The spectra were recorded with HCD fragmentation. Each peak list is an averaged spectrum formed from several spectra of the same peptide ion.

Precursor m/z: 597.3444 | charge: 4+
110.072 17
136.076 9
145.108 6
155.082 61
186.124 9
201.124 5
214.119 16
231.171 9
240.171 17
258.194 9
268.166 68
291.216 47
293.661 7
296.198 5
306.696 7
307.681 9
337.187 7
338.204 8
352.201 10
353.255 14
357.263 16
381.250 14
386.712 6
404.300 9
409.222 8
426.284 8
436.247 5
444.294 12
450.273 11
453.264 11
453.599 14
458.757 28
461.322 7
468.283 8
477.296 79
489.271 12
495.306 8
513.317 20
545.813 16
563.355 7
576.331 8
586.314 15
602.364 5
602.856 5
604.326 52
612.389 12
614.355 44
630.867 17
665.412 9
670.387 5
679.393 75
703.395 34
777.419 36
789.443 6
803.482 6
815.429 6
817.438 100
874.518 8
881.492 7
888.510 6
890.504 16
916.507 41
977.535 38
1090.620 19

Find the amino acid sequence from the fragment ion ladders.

Converting the precursor at m/z 597.3444 (4+) to neutral mass gives 2385.348 Da.

y series read C-terminus first; origin at water plus a proton (19.018):
y1 291.216: +272.198 = K(+144.10)
y2 477.296: +186.080 = W
y3 614.355: +137.059 = H
y4 777.419: +163.064 = Y
y5 890.504: +113.085 = L/I
y6 977.535: +87.031 = S
y7 1090.620: +113.085 = L/I
End of the y ladder to MH+: 1295.74 = a gap of unknown composition

b ions in order from the N-terminus, measured from a proton (1.007):
b1 258.194: +257.187 = L/I with the terminal +144.10
b2 357.263: +99.069 = V
b3 444.294: +87.031 = S
b 604.326: +160.032 = a gap that fits C + G (order open)
b 703.395: +99.069 = V
b 817.438: +114.043 = N
b 916.507: +99.069 = V

The complement of y 1090.620 lies 380.24 from b 916.507: a gap of unknown composition

Result: (itraq4)-LVS<160.032>VNV<380.24>LSLYHWK(itraq4), incomplete where a mass is shown. Mass does not tell L from I, so L stands for either.

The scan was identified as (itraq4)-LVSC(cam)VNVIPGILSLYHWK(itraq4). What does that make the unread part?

C(cam) accounts for the 160.032 gap (calc. 160.031).
IPGI accounts for the 380.24 gap (calc. 380.242).
Whole peptide: calculated 2385.349 Da, measured 2385.348.

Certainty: 0.99
Labelled peaks: 291.216 -> y1, 477.296 -> y2, 614.355 -> y3, 307.681 -> y3^2, 777.419 -> y4, 890.504 -> y5, 977.535 -> y6, 489.271 -> y6^2, 1090.620 -> y7, 545.813 -> y7^2, 630.867 -> y9^2, 679.393 -> y10^2, 453.264 -> y10^3, 258.194 -> b1, 357.263 -> b2, 444.294 -> b3, 604.326 -> b4, 703.395 -> b5, 817.438 -> b6, 916.507 -> b7, 670.387 -> y10-H2O^2, 426.284 -> b3-H2O, 586.314 -> b4-H2O, 576.331 -> a4, 789.443 -> a6, 888.510 -> a7, 155.082 -> int. PG, 186.124 -> int. VN-CO, 201.124 -> int. LS, 214.119 -> int. VN, 268.166 -> int. IPG, 381.250 -> int. IPGI, 468.283 -> int. PGILS, 110.072 -> immonium H, 136.076 -> immonium Y, 145.108 -> cleaved tag, 453.599 -> y10^3+i